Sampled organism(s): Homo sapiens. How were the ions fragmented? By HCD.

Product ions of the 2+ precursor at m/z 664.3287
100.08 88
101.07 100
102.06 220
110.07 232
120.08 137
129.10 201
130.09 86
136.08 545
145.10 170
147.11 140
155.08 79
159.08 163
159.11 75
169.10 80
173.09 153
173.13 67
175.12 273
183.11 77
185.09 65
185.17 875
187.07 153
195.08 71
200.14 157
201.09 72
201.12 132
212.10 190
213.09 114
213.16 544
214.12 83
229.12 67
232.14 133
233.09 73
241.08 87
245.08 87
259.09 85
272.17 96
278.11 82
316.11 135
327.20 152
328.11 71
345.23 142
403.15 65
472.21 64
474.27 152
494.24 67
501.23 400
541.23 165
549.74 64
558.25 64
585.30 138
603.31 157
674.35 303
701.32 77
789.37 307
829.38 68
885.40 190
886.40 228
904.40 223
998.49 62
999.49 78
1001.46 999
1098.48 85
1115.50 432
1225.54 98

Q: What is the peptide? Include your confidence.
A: LVNPDDAEELGR (0.99)

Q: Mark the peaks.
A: 102.06 immonium E; 159.08 int DA-CO; 173.09 int AE-CO; 175.12 y1; 185.09 int PD-CO; 185.17 a2; 187.07 int DA; 201.09 int AE; 212.10 int NP; 213.09 int PD; 213.16 b2; 214.12 int VN; 232.14 y2; 241.08 int EE-H2O; 259.09 int EE; 316.11 int DAE; 327.20 b3; 328.11 int PDD; 345.23 y3; 474.27 y4; 501.23 y9²⁺; 549.74 y10-NH3²⁺; 558.25 y10²⁺; 585.30 y5-H2O; 603.31 y5; 674.35 y6; 789.37 y7; 904.40 y8; 1001.46 y9; 1098.48 y10-NH3; 1115.50 y10

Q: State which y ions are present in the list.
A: y1, y2, y3, y4, y5, y6, y7, y8, y9 and y10.

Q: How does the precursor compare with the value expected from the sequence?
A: Calc. m/z 664.3281, error +1.0 ppm.

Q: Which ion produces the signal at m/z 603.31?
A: The signal at m/z 603.31 corresponds to y5, namely the last 5 residues (EELGR), charge 1+.